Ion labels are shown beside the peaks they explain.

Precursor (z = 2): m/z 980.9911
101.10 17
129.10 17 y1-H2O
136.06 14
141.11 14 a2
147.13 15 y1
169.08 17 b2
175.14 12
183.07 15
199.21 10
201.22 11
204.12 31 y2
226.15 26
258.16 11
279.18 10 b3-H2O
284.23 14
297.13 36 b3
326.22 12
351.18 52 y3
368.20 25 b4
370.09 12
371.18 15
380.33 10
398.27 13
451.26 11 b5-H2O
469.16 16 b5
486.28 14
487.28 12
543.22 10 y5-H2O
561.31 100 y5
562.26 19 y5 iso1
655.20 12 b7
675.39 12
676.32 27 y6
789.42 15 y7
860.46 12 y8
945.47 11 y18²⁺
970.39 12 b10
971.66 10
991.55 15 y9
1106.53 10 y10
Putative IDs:
1) APQATGESLDMAIN(+0.98)PIFGK, probability 0.98
Calculated monoisotopic mass: 1959.9612 Da | Mass error: +3.3 ppm | Intensity explained: 67% | Backbone bonds with an ion: 15 of 18 | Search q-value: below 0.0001 | Protein: Uncharacterized protein (SPN3US_0022, G5DEB5) | Protein positions: 538-556 | Organism: Salmonella phage

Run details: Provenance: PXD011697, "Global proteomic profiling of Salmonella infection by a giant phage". The material is from Salmonella phage SPN3US. Sample details: material: cells; medium: M9CA medium with glucose. Proteins were proteolysed with trypsin. The experiment used Orbitrap Fusion Lumos as its mass spectrometer. Fragment masses are of low resolution, good to about 0.5 m/z.